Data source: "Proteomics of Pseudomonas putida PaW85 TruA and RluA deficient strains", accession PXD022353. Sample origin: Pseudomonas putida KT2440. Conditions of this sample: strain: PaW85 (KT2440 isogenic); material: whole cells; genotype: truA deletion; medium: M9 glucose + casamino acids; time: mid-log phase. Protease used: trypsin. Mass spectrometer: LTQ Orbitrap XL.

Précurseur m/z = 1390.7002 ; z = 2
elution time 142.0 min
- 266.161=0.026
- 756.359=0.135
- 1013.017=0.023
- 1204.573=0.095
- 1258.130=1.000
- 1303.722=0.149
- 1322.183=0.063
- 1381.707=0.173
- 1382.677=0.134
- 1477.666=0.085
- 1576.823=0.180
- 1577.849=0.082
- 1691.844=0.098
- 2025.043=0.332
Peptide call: HKPEYTPHVDTGDYIVVINAEQVR
Est. probability: 0.90
Modified residues: none | Matched intensity: 92% | Cleavages seen: 6 of 23 | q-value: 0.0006 | Source protein: Large ribosomal subunit protein uL13 (rplM, Q88N97) | Location: 40-63 | Order taken from the database: P3-T6, P7-V9, T11-D13, Y14-R24
Ion assignments: 266.161 b2 | 756.359 b6 | 1013.017 y18++ | 1204.573 b10 | 1258.130 y22++ | 1303.722 y11 | 1322.183 y23++ | 1381.707 precursor-H2O++ | 1477.666 b13 | 1576.823 y14 | 1691.844 y15 | 2025.043 y18